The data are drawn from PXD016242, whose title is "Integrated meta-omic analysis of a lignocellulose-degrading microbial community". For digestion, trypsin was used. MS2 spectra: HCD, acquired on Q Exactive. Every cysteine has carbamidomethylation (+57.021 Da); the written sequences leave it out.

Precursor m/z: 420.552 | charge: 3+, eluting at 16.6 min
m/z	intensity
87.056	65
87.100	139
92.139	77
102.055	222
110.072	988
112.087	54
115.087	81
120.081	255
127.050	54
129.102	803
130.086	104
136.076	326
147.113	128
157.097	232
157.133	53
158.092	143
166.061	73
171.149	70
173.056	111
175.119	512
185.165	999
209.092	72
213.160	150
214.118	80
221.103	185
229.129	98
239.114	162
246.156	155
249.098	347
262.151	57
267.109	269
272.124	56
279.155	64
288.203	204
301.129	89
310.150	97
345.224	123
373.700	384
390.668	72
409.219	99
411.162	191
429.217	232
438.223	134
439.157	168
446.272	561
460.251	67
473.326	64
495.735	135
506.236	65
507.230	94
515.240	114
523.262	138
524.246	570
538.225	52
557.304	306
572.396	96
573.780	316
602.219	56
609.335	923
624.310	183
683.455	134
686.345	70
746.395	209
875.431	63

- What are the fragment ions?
  175.119 is y1, 246.156 is y2, 345.224 is y3, 446.272 is y4, 609.335 is y5, 746.395 is y6, 373.700 is y6^2+, 875.431 is y7, 438.223 is y7^2+, 495.735 is y8^2+, 524.246 is y9^2+, 573.780 is y10^2+, 213.160 is b2, 158.092 is y1-17, 229.129 is y2-17, 429.217 is y7-18^2+, 515.240 is y9-18^2+, 185.165 is a2, 129.102 is internal VG-28, 157.097 is internal VG, 173.056 is internal GD, 249.098 is internal EH-18, 267.109 is internal EH, 272.124 is internal VGD, 301.129 is internal HY, 439.157 is internal GDEH, 102.055 is Imm-E, 110.072 is Imm-H, 112.087 is Imm-R-17, 136.076 is Imm-Y

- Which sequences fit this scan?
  {"IVGDEHYTVAR": "99%"}
Looks chimeric with: THAASGITNFSR, 3+, precursor 421.22. Ions: 239.114 is b2, 262.151 is y2, 310.150 is b3, 409.219 is y3, 523.262 is y4, 624.310 is y5